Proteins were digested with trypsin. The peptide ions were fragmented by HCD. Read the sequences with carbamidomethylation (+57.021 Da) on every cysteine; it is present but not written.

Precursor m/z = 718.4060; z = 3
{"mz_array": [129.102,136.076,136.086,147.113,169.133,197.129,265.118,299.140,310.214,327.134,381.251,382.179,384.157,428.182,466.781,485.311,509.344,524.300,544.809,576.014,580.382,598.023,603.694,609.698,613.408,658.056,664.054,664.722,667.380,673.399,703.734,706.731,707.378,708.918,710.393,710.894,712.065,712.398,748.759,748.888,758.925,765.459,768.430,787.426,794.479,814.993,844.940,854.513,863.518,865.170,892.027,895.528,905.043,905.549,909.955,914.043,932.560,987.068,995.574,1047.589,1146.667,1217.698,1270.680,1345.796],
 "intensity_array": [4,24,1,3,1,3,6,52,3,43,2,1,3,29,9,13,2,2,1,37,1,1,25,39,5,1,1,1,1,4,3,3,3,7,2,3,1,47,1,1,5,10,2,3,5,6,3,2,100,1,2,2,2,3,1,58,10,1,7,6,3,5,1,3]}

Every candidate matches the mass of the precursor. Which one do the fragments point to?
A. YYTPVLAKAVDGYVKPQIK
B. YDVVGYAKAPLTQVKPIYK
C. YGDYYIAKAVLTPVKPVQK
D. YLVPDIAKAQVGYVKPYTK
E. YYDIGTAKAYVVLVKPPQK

A, i.e. YYTPVLAKAVDGYVKPQIK. Matching the b and y ions to the spectrum gives 19 for A, 2 for B, 2 for C, 2 for D and 4 for E.

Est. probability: 99%
Assigned peaks:
- y16++, 863.518
- y17++, 914.043
- a2, 299.140
- precursor-H2O+++, 712.398
- b2, 327.134
- y17+++, 609.698
- y16+++, 576.014
- b3, 428.182
- Y immonium, 136.076
- y4, 485.311
- y8, 932.560
- y14++, 765.459
- y8++, 466.781
- y18++, 995.574
- y13++, 708.918
- y15++, 814.993
- y9, 1047.589
- internal-YT, 265.118
- y5, 613.408
- y11, 1217.698
- y12++, 673.399
- y1-H2O, 129.102
- internal-PVL, 310.214
- y10, 1146.667
- y17-H2O++ M+1, 905.549
- y1, 147.113
- y12, 1345.796
- internal-PV, 197.129
- internal-PVLA, 381.251
- y16-H2O++, 854.513
- internal-PVLAK, 509.344
- y9++, 524.300
- y17-H2O++, 905.043
- y18-NH3++, 987.068
- y18+++, 664.054
- b10-H2O++, 544.809
- internal-PVLAKA, 580.382
- internal-PV-CO, 169.133